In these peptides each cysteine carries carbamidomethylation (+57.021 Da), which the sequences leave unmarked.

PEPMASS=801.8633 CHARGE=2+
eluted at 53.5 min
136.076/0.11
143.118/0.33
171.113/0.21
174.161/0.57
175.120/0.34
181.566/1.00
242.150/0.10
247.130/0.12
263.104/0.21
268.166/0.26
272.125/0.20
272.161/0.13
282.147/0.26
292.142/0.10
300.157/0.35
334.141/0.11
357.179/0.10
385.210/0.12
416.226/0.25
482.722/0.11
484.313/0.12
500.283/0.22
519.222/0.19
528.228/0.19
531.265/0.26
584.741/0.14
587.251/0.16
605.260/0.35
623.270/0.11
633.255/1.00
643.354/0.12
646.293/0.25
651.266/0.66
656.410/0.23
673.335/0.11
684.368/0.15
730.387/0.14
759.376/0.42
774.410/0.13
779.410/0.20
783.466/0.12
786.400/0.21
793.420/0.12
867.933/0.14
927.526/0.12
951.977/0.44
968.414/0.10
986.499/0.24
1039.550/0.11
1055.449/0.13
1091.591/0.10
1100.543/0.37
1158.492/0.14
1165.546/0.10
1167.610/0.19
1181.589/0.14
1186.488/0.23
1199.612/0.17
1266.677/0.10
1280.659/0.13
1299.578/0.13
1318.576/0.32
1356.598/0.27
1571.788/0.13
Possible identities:
  K(+42.01)EIEEHCSMLGLD | 0.99
Modified residues: acetylation on K1
Molecular formula: C66H107N17O25S2
Mass error: +3.4 ppm
Matched intensity: 19%
Bond coverage: 6 of 12
Protein match: Elongation factor 3A (YEF3, P16521)
Species: Saccharomyces cerevisiae
Measured neutral mass: 1601.712 Da
Peptide ends: one end was not made by the enzyme
Stretches of unproven order: K1-E2, I3-C7, L12-D13
Peak annotations: 143.118 -> a1; 247.130 -> y2; 272.161 -> a2; 282.147 -> b2-H2O; 300.157 -> b2; 519.222 -> b8-H2O 2+; 528.228 -> b8 2+; 584.741 -> b9-H2O 2+; 968.414 -> b7; 1055.449 -> b8; 1158.492 -> a9; 1186.488 -> b9; 1299.578 -> b10; 1356.598 -> b11

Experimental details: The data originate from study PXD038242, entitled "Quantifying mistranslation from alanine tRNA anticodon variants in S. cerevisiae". The specimen is from Saccharomyces cerevisiae. Sample conditions: material: cells; medium: medium lacking leucine and uracil. For digestion, trypsin was used. Spectra were acquired by HCD fragmentation; the instrument was Orbitrap Eclipse.